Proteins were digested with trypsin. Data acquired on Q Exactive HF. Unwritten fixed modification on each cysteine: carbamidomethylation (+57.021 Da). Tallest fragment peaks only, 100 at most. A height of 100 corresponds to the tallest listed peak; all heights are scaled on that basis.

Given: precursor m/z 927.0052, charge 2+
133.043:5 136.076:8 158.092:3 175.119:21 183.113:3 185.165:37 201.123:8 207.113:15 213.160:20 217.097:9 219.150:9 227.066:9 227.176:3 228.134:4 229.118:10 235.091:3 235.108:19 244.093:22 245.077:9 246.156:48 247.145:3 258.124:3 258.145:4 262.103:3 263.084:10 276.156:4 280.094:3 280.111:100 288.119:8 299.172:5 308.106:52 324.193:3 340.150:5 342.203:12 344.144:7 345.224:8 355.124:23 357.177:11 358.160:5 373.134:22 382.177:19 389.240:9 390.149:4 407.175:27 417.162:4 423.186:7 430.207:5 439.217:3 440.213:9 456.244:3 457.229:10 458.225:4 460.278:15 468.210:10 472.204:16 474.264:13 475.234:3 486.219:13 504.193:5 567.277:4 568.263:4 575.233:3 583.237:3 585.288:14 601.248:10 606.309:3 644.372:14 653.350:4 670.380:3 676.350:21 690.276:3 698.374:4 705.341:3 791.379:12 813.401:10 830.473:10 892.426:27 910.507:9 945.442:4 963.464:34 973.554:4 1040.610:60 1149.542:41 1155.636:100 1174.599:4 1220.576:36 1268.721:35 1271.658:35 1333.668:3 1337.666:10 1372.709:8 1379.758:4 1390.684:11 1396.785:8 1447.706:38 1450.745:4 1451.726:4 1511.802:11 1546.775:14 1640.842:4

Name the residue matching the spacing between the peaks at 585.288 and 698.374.
Gap: 113.086 | Match: leucine or isoleucine (L/I) | Residue mass: 113.084

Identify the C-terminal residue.
R (arginine).

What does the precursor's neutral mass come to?
1851.996 Da, the result of (m/z minus 1.00728) times 2.

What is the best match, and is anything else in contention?
LVEDQIDIPSVAVEVAR 99%

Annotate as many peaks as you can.
y1-NH3 (158.092) | y1 (175.119) | a2 (185.165) | b2 (213.160) | y2 (246.156) | SVA internal (258.145) | b3-H2O (324.193) | b3 (342.203) | VED internal (344.144) | y3 (345.224) | EDQ-H2O internal (355.124) | DQI internal (357.177) | EDQ internal (373.134) | b4-H2O (439.217) | b4 (457.229) | VEDQ internal (472.204) | y4 (474.264) | EDQI internal (486.219) | b5-H2O (567.277) | b5-NH3 (568.263) | b5 (585.288) | y6 (644.372) | a6 (670.380) | b6 (698.374) | b7 (813.401) | y8 (830.473) | y9-NH3 (910.507) | y10 (1040.610) | y11 (1155.636) | y12 (1268.721) | y13 (1396.785) | y14 (1511.802) | y15 (1640.842)